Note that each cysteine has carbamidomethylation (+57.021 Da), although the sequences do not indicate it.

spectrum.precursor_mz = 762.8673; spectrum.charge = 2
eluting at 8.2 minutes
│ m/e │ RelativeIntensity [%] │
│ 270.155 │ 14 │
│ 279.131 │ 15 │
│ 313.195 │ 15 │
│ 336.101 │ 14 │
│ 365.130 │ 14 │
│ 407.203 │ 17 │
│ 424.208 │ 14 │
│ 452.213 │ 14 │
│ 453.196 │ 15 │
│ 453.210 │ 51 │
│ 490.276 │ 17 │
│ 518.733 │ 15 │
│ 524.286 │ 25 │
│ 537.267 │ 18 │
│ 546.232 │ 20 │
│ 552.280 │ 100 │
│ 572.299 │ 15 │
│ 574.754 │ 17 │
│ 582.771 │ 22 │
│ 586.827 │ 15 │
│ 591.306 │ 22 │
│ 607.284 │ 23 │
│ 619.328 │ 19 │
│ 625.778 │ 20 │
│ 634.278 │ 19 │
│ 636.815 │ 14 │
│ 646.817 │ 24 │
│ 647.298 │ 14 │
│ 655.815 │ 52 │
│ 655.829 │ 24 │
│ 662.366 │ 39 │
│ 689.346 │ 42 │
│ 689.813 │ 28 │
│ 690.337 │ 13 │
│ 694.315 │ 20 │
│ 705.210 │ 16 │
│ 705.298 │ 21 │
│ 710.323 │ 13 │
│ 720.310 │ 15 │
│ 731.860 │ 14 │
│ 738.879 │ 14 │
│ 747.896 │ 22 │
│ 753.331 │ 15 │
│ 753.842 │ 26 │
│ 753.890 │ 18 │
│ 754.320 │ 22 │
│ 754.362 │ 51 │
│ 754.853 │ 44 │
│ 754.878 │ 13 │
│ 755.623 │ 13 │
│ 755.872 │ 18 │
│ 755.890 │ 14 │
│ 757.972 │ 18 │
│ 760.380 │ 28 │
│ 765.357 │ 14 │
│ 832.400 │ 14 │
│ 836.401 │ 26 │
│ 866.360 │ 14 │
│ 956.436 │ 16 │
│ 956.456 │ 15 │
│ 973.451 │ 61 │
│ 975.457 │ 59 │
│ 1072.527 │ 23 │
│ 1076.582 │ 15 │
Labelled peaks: 607.284 is y5+; 694.315 is y6+ +S; 765.357 is y7+ +A; 836.401 is y8+ +A; 973.451 is y9+ +H; 655.815 is y12++ +AH(+15.99)I; 552.280 is b5+; 689.346 is b6+ +H; 760.380 is b7+ +A; 625.778 is b12++; 689.813 is b13++ +Q; 956.436 is y9-NH3+; 646.817 is y12-H2O++; 647.298 is y12-NH3++; 407.203 is b8-H2O++; 524.286 is a5+; 754.362 is p-NH3++; 453.210 is int(DAH(+15.99)I)
Best match: VDAH(+15.99)IHAASSMNQK
Posterior probability: 70%
Competing matches: something unlisted (prob. 30%)
Precursor neutral mass: 1523.720 Da

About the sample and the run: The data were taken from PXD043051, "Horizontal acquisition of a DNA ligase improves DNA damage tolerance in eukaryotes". The biological material was derived from Adineta vaga. Recorded for this sample: material: whole animal soluble protein extract. The digesting enzyme was trypsin. Instrument | timsTOF Pro.